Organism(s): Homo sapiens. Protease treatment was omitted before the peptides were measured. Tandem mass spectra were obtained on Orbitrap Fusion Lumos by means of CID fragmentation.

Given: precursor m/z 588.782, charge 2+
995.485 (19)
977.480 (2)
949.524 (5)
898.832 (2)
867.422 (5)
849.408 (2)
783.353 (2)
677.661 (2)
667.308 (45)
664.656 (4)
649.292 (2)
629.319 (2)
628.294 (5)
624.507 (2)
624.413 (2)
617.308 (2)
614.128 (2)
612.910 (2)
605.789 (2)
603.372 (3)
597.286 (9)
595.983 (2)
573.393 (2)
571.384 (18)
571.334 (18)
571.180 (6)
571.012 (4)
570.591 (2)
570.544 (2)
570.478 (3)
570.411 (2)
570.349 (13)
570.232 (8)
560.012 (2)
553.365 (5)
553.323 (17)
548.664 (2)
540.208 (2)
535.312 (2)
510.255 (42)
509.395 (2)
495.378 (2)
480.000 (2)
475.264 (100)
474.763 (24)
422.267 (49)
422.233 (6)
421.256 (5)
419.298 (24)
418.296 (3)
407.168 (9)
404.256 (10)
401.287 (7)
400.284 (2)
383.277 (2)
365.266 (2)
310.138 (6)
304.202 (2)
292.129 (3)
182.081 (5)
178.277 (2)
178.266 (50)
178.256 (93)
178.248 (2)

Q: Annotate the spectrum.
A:
* 182.081 = y1
* 292.129 = y2-H2O
* 310.138 = y2
* 510.255 = y4
* 597.286 = y5
* 649.292 = b6-H2O
* 667.308 = b6
* 783.353 = y7
* 849.408 = b8-H2O
* 867.422 = b8
* 995.485 = b9

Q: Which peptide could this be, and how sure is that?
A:
#1 FVFDASSIQY (99%)

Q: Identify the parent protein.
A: Interferon-induced protein 44 (IFI44, Q8TCB0), residues 309 to 318.

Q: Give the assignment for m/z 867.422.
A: The signal at m/z 867.422 corresponds to b8, namely the first 8 residues (FVFDASSI), charge 1+.